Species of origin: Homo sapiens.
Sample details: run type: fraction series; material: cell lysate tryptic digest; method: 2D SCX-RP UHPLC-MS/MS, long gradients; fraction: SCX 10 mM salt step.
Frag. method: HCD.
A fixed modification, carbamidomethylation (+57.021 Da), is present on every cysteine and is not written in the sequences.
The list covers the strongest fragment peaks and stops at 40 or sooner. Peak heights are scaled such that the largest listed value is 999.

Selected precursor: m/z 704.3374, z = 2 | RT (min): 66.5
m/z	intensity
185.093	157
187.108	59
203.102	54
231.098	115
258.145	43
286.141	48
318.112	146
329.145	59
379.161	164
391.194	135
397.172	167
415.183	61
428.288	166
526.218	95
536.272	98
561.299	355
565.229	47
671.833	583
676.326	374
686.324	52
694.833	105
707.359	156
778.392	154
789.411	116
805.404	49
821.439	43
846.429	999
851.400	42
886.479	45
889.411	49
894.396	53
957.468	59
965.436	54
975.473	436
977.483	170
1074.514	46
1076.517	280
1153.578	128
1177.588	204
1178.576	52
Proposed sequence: ETTTQ(deam)GLDGLSER [0.99]
Modifications: deamidation on Q5; Chemical formula: C56H94N16O26; Theoretical neutral mass: 1406.6525 Da; Matched intensity: 49%; Bonds covered: 8 of 12; Stretches of unproven order: E1-T2, G9-L10, S11-R13
Fragment ions:
- 391.194: y3
- 561.299: y5
- 676.326: y6
- 789.411: y7
- 846.429: y8
- 975.473: y9
- 1076.517: y10
- 231.098: b2
- 957.468: y9-H2O
- 415.183: b4-H2O
- 203.102: a2
- 258.145: GLS internal
- 286.141: GLD internal